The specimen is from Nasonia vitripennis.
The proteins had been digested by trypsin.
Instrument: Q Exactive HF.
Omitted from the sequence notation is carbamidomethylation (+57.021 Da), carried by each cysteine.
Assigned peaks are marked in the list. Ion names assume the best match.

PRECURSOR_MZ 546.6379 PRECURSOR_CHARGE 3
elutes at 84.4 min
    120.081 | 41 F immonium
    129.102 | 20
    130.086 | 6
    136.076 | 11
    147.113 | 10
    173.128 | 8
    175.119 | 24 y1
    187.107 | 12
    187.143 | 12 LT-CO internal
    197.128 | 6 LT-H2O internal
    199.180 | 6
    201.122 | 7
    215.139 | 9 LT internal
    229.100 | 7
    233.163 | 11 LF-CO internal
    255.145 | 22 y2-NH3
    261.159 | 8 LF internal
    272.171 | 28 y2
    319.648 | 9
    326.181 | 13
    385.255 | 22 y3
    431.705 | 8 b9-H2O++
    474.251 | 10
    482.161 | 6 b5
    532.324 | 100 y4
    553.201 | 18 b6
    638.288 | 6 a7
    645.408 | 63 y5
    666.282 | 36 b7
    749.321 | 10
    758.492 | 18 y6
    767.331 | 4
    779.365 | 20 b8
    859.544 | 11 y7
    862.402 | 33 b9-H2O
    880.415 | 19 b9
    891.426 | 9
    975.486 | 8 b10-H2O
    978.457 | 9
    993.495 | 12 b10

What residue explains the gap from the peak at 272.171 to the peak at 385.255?
The difference is 113.084, which corresponds to leucine or isoleucine (L/I), residue mass 113.084.

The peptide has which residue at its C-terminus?
It is arginine (R).

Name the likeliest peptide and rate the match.
GGDHDAILTLLFIPR (confident)

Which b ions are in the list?
b5, b6, b7, b8, b9 and b10.

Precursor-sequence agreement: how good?
The calculated m/z is 546.6385, so the error is -1.1 ppm.

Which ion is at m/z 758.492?
Ion: y6. m/z: 758.492. Corresponds to the last 6 residues (LLFIPR), charge 1+.